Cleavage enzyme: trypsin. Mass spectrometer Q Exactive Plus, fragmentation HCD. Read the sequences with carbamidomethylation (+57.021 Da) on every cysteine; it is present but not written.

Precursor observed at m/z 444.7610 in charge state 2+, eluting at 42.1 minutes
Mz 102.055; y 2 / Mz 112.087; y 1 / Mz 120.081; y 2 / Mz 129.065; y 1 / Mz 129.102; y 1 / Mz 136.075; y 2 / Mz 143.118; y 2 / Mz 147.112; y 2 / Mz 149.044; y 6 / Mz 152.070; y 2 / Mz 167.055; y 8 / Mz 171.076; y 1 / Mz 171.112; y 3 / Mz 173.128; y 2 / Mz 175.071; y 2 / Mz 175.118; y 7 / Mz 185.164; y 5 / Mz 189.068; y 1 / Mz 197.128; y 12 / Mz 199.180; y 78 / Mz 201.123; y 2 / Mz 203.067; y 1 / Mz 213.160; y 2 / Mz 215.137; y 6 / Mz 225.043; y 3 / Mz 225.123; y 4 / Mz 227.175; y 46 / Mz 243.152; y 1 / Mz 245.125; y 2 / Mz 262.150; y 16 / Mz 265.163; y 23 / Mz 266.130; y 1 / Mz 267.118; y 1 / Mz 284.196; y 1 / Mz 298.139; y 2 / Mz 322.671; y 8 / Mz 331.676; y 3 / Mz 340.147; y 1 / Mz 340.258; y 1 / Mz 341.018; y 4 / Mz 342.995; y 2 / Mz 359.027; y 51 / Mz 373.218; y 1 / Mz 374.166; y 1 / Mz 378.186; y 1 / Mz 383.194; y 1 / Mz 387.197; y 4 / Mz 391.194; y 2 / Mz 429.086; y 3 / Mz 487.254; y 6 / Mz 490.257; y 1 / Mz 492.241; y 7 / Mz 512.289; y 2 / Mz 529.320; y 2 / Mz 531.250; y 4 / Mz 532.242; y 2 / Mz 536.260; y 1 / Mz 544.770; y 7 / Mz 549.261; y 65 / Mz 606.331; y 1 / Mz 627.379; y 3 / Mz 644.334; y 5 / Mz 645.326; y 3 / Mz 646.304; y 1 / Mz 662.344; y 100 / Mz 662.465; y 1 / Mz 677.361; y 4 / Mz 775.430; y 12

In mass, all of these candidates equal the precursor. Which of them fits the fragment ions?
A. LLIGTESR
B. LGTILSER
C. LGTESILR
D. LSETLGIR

Choice A, LLIGTESR. The b and y ions that match come to 10 for A, 4 for B, 3 for C and 3 for D.

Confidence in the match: 0.99
Identified fragments:
m/z 175.118: y1
m/z 262.150: y2
m/z 391.194: y3
m/z 492.241: y4
m/z 549.261: y5
m/z 662.344: y6
m/z 331.676: y6++
m/z 775.430: y7
m/z 227.175: b2
m/z 340.258: b3
m/z 245.125: y2-NH3
m/z 374.166: y3-NH3
m/z 531.250: y5-H2O
m/z 266.130: y5-H2O++
m/z 644.334: y6-H2O
m/z 322.671: y6-H2O++
m/z 199.180: a2
m/z 143.118: int(IG-CO)
m/z 171.112: int(IG)
m/z 284.196: int(LIG)
m/z 102.055: imm(E)
m/z 112.087: imm(R-NH3)